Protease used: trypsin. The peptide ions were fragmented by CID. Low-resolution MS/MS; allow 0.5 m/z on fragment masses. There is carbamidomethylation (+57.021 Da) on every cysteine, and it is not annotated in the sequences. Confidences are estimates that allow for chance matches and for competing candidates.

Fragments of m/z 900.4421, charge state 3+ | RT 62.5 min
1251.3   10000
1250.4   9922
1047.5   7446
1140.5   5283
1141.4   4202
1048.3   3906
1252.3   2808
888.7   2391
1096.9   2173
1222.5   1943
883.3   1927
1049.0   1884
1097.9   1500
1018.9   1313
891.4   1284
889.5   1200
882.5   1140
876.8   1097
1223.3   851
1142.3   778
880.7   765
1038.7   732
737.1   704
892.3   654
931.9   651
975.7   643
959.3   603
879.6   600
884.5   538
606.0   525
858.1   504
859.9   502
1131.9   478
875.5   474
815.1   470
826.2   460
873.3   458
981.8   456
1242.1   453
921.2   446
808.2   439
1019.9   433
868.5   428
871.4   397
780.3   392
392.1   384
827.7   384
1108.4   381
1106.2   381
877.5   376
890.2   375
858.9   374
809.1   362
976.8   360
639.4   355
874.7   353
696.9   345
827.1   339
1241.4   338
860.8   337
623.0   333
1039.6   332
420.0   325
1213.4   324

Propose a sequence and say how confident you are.
AQGYSVGSSLVEEDKLDLANSLM(+15.99)EK (prob. 99%)

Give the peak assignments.
420.0 (b4); 696.9 (y12^2+); 875.5 (y15^2+); 876.8 (y24^3+); 890.2 (b17^2+); 975.7 (y17^2+); 1018.9 (y18^2+); 1047.5 (y19^2+); 1096.9 (y20^2+); 1140.5 (y21^2+); 1222.5 (y22^2+); 1250.4 (y23^2+)

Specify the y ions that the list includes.
y12, y15, y17, y18, y19, y20, y21, y22, y23 and y24.

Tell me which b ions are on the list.
b4 and b17.

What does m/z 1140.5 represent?
m/z 1140.5 represents y21^2+, namely the last 21 residues (SVGSSLVEEDKLDLANSLMEK), charge 2+.

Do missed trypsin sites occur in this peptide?
1 missed, following K15.